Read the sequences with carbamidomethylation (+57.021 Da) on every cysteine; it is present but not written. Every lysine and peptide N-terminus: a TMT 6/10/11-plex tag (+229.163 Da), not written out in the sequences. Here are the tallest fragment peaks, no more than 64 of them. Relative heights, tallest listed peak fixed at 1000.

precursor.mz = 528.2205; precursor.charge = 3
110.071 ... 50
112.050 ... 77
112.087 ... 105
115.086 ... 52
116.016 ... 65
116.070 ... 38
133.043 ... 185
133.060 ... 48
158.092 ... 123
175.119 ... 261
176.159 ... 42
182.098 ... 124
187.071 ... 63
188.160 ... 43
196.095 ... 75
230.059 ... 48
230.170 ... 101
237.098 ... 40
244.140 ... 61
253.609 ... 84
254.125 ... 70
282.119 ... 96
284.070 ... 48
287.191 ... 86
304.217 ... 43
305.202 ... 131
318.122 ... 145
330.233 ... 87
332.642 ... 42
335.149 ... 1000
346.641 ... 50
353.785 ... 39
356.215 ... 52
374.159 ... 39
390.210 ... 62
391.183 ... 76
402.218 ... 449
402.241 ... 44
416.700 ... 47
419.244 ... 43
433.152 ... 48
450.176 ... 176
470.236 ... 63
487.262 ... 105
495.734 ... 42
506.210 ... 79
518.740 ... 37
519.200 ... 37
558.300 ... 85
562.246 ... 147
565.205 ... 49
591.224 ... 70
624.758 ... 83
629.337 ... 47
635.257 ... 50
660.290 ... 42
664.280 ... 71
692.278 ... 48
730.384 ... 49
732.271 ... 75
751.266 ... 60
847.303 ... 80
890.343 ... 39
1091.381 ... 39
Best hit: GN(deam)CNRGEN(deam)DCR
Estimated probability: 0.99
Close rivals: nothing close
PTMs: deamidation on N2 and deamidation on N8
Precursor error: -4.2 ppm
Intensity explained: 54%
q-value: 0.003
Measured neutral mass: 1581.640 Da
Marked peaks: 175.119: y1; 335.149: y2; 450.176: y3; 565.205: y4; 751.266: y6; 591.224: y9^2; 287.191: b1; 402.218: b2; 562.246: b3; 416.700: b5^2; 624.758: b9^2; 158.092: y1-17; 318.122: y2-17; 433.152: y3-17; 890.343: y7-17; 187.071: int(GE); 112.087: immonium R-17; 133.043: immonium C(cam); 230.170: cleaved tag

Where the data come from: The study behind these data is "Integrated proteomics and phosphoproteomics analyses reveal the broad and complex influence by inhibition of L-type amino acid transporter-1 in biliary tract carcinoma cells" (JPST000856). organism=Homo sapiens. Sample conditions: strain: KKU-100; material: biliary tract cancer cells; extract: whole proteome. Protein cleavage by trypsin. Spectra were acquired on Q Exactive.